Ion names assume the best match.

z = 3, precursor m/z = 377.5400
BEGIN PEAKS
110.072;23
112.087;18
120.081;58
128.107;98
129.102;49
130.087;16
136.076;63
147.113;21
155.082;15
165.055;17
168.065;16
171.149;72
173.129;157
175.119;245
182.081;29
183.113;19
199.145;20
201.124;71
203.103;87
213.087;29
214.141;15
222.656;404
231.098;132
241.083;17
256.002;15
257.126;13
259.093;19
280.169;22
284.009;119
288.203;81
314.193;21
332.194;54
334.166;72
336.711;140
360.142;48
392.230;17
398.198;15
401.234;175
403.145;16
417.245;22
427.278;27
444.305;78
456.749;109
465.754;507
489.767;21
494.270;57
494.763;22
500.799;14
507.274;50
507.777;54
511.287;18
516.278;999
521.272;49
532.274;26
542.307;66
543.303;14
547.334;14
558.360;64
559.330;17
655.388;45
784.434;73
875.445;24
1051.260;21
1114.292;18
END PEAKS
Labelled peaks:
175.119  y1 +R
444.305  y3 +LR
222.656  y3²⁺
559.330  y4 +D
280.169  y4²⁺
336.711  y5²⁺ +L
401.234  y6²⁺ +E
465.754  y7²⁺ +E
516.278  y8²⁺ +T
201.124  b2 +VT
314.193  y2-NH3
427.278  y3-NH3
214.141  y3-NH3²⁺
542.307  y4-NH3
655.388  y5-NH3
784.434  y6-NH3
392.230  y6-H2O²⁺
456.749  y7-H2O²⁺
507.274  y8-H2O²⁺
183.113  b2-H2O
173.129  a2
203.103  internal TE-CO
213.087  internal TE-H2O
231.098  internal TE
241.083  internal EE-H2O
259.093  internal EE
360.142  internal TEE
112.087  imm R-NH3
507.777  y8-H2O²⁺ M+1
First choice: VTEELDLRR (90%)
Chemical formula: C47H83N15O17
Mass error: -9.7 ppm
Protein match: Protein FAM184A (FAM184A, Q8NB25)
Measured neutral mass: 1129.598 Da

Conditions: The sample under study is from Homo sapiens. Protease for the digest: trypsin. Fragmentation mode: HCD.